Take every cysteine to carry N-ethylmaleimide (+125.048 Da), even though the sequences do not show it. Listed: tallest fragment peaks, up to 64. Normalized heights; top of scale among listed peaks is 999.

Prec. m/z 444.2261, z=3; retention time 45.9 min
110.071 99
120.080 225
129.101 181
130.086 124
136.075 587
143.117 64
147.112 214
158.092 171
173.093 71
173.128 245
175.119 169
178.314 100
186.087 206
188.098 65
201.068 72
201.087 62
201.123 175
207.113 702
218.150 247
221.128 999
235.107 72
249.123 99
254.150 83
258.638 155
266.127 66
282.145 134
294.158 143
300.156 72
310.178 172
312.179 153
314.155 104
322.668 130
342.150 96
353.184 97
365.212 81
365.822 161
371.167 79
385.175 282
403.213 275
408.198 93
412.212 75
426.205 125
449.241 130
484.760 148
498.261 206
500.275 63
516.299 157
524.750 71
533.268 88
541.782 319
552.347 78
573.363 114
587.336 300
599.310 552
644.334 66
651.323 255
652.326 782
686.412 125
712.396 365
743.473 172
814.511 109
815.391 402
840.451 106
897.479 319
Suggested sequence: TFNAGQITWHR
Assignment confidence: very strong, 99%
Also possible: -
PTMs: none; Molecular formula: C60H87N19O16; Intensity explained: 35%; Residues the ladder does not order: T1-F2
Ion assignments: 175.119 is y1, 312.179 is y2, 498.261 is y3, 599.310 is y4, 300.156 is y4^2, 712.396 is y5, 840.451 is y6, 897.479 is y7, 449.241 is y7^2, 484.760 is y8^2, 541.782 is y9^2, 249.123 is b2, 158.092 is y1-NH3, 412.212 is y6-NH3^2, 533.268 is y9-NH3^2, 221.128 is a2, 371.167 is int. NAGQ, 110.071 is imm. H, 120.080 is imm. F

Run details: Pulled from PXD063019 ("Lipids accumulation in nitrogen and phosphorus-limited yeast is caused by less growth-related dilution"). The study's record names Yarrowia lipolytica and Rhodotorula toruloides. Experimental condition: strain: IFO0880; material: cells; method: label-free data-dependent acquisition, Orbitrap Fusion Lumos. Digest: trypsin. Peptide fragmentation: HCD.